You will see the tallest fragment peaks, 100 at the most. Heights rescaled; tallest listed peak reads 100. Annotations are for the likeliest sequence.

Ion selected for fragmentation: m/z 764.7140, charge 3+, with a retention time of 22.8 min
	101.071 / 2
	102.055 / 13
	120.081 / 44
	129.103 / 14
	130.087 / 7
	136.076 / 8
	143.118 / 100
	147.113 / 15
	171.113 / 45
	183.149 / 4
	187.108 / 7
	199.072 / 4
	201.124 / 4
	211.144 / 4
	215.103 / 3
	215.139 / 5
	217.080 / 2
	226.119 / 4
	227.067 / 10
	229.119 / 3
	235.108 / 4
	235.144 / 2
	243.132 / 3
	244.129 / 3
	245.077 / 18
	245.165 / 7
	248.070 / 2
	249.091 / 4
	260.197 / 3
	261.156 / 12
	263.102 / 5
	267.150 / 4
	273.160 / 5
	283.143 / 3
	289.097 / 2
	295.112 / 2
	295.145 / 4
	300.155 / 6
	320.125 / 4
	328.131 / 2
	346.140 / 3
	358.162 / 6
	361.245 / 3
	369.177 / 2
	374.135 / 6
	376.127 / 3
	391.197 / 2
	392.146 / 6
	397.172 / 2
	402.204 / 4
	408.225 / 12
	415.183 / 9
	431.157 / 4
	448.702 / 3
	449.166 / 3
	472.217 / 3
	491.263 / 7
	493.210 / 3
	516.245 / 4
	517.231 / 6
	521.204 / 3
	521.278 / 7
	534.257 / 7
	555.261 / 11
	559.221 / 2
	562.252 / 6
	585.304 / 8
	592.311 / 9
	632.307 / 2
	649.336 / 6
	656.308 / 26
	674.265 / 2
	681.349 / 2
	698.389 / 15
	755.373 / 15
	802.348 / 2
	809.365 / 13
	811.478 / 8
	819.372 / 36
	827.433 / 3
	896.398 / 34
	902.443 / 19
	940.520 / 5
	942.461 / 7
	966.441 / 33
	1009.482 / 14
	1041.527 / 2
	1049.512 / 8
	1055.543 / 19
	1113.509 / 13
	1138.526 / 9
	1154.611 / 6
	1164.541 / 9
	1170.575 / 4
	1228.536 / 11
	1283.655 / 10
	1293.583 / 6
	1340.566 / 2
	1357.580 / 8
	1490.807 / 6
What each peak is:
m/z 101.07: imm(Q)
m/z 102.06: imm(E)
m/z 129.10: y1-18
m/z 130.09: y1-17
m/z 136.08: imm(Y)
m/z 147.11: y1
m/z 183.15: a2
m/z 211.14: b2
m/z 260.20: y2
m/z 358.16: int LED
m/z 361.25: y3
m/z 376.13: int SC(+57.02)Q
m/z 391.20: int YNL
m/z 448.70: y7^2
m/z 472.22: int PPYN
m/z 521.28: y4
m/z 585.30: b5
m/z 632.31: y5-17
m/z 649.34: y5
m/z 698.39: b6
m/z 809.37: y6
m/z 811.48: b7
m/z 896.40: y7
m/z 902.44: y15-18^2
m/z 940.52: b8
m/z 1009.48: y8
m/z 1055.54: b9
m/z 1138.53: y9
m/z 1154.61: b10
m/z 1283.66: b11
Call: IPPYNLLEDVEISC(+57.02)QC(+57.02)TIK
Estimated probability: 0.99
Calculated mass: 2291.1178 Da
Error: +1.1 ppm
Intensity explained: 30%
Backbone bonds with an ion: 15 of 18
Protein's organism: Plasmodium falciparum
Observed mass: 2291.120 Da
Order not fixed by the main ion series: I1-P2, P3-N5

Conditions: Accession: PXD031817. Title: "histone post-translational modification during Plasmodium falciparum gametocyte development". The sample material stems from Plasmodium falciparum 3D7. Experimental condition: strain: 3D7; material: gametocytes; extract: acid-extracted histones, in-gel digest. The digesting enzyme was trypsin. Instrument of acquisition: Q Exactive Plus.